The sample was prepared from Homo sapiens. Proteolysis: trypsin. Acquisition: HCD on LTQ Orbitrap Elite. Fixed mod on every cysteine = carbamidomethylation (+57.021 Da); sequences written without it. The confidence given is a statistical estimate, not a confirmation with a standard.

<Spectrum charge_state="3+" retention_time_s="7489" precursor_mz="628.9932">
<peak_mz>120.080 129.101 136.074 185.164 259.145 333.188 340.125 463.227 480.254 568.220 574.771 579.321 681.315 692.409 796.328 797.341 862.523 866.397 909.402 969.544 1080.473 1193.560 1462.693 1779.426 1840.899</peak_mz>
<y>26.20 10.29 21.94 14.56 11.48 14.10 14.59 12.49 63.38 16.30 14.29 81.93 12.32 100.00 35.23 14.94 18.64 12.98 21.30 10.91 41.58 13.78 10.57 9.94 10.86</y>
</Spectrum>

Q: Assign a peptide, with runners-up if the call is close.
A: SDHPMIDINGIIVFGTR
Confidence: very strong, 99%

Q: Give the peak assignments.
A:
ion	m/z
y6	692.409
y5	579.321
y4	480.254
b10	1080.473
b7	796.328
imm(F)	120.080
b8	909.402
y8	862.523
b5	568.220
b3	340.125
y3	333.188
b11	1193.560
y4-NH3	463.227
y2-NH3	259.145

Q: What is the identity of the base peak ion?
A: It is y6 at m/z 692.409: the last 6 residues (IVFGTR), charge 1+.

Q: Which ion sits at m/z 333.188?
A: m/z 333.188 = y3; the last 3 residues (GTR), charge 1+.

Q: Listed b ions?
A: b3, b5, b7, b8, b10 and b11.

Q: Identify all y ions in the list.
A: y3, y4, y5, y6 and y8.